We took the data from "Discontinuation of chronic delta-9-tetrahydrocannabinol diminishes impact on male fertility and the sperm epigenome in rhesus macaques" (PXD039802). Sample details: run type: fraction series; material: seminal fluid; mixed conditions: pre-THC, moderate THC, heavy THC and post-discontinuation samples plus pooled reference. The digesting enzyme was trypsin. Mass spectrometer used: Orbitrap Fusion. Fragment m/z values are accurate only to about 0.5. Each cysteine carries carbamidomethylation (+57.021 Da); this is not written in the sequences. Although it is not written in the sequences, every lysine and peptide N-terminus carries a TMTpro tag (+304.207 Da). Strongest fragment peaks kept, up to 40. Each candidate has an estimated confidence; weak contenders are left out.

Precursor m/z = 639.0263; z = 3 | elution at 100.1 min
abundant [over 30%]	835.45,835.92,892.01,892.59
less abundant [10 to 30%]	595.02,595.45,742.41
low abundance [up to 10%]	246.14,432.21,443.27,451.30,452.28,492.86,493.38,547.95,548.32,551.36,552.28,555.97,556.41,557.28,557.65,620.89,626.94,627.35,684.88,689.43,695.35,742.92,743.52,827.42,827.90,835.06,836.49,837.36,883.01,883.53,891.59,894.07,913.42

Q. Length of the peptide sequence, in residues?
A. The peptide is 14 residues long.

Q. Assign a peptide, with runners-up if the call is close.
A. VVSVLTVTHQDWLN (confident, 99%)

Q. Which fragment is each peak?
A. 246.14 -> y2; 432.21 -> y3; 492.86 -> b7-18^2; 557.28 -> y9^2; 684.88 -> b10^2; 742.41 -> b11^2; 835.45 -> b12^2; 883.01 -> b13-18^2; 892.01 -> b13^2; 913.42 -> y7

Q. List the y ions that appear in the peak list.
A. y2, y3, y7 and y9.

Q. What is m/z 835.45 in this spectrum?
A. The peak at m/z 835.45 is b12^2: the first 12 residues (VVSVLTVTHQDW), charge 2+.